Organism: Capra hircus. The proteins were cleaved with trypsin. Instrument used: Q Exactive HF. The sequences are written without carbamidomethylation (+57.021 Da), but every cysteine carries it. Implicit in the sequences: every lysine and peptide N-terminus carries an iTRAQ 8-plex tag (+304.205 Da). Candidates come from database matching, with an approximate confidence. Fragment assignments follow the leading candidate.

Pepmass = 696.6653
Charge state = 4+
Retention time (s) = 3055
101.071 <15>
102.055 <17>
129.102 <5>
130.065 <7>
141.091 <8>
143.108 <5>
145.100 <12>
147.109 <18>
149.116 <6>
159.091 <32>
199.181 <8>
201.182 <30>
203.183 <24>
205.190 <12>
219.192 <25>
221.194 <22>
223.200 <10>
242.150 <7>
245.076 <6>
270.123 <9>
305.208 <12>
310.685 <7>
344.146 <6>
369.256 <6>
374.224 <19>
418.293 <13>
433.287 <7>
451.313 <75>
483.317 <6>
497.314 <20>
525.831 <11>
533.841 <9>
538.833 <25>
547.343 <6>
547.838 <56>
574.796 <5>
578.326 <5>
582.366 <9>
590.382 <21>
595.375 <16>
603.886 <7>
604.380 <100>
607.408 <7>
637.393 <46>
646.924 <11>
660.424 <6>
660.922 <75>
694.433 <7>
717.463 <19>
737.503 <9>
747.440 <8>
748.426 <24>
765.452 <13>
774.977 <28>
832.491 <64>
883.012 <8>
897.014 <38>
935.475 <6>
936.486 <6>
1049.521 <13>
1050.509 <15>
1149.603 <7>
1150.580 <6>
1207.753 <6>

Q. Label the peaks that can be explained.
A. y_1 = 451.313, y_2 = 637.393, y_3 = 765.452, b_1 = 737.503, b_1^2 = 369.256, b_2^2 = 433.287, b_3^2 = 497.314, b_4^2 = 547.838, b_5 = 1207.753, b_5^2 = 604.380, b_6^2 = 660.922, b_7^2 = 717.463, b_8^2 = 774.977, b_9^2 = 832.491, b_10^2 = 897.014, y_2-NH3^2 = 310.685, y_3-H2O = 747.440, y_3-NH3 = 748.426, b_4-H2O^2 = 538.833, b_5-H2O^2 = 595.375, IQ internal = 242.150, DE internal = 245.076, Q immonium = 101.071, E immonium = 102.055, W immonium = 159.091, whole tag = 305.208

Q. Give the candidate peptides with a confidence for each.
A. KQQTIILDDELIQWK (high)
Further peaks fit a co-eluting peptide: ICLEDNVLMSGVK (3+, m/z 696.05): b_2 = 578.326, y_3 = 607.408, y_4 = 694.433, b_5 = 935.475, b_6 = 1049.521